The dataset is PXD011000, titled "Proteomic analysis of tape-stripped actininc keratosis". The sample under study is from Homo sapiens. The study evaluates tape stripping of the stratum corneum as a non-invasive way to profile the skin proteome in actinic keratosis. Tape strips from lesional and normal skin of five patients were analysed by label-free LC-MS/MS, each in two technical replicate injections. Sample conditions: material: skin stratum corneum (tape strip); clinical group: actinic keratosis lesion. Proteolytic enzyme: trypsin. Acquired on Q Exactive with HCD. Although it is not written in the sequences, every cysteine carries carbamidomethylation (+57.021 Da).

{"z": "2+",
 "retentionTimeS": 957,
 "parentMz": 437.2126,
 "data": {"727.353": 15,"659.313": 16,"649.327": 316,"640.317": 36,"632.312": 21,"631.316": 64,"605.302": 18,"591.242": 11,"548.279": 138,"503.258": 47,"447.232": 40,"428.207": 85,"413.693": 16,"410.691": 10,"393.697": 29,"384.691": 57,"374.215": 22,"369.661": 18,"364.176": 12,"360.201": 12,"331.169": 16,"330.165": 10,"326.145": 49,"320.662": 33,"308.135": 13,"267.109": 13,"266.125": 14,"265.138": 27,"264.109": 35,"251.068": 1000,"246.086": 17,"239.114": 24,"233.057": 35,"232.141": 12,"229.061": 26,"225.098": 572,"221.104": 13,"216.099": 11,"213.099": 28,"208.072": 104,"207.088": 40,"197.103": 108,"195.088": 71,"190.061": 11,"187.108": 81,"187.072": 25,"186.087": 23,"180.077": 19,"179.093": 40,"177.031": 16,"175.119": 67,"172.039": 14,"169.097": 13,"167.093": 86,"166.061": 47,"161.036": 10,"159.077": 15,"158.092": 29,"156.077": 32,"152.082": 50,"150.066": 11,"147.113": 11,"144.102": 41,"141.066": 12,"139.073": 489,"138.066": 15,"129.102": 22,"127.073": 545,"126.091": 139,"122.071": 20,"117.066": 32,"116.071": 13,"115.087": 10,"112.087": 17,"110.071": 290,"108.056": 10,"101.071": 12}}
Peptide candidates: {"SHTTSQGR": "99%"}
PTMs: none | Calculated monoisotopic mass: 872.4100 Da | Mass error: +0.7 ppm | Cleavages seen: 7 of 7 | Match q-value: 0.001 | Neutral mass: 872.411 Da
Explained peaks:
* 225.098 = b2
* 649.327 = y6
* 110.071 = imm(H)
* 548.279 = y5
* 197.103 = a2
* 428.207 = precursor-H2O^2
* 175.119 = y1
* 631.316 = y6-H2O
* 384.691 = y7-H2O^2
* 326.145 = b3
* 207.088 = b2-H2O
* 447.232 = y4
* 393.697 = y7^2
* 158.092 = y1-NH3
* 112.087 = imm(R-NH3)
* 308.135 = b3-H2O
* 101.071 = imm(Q)
* 232.141 = y2
* 360.201 = y3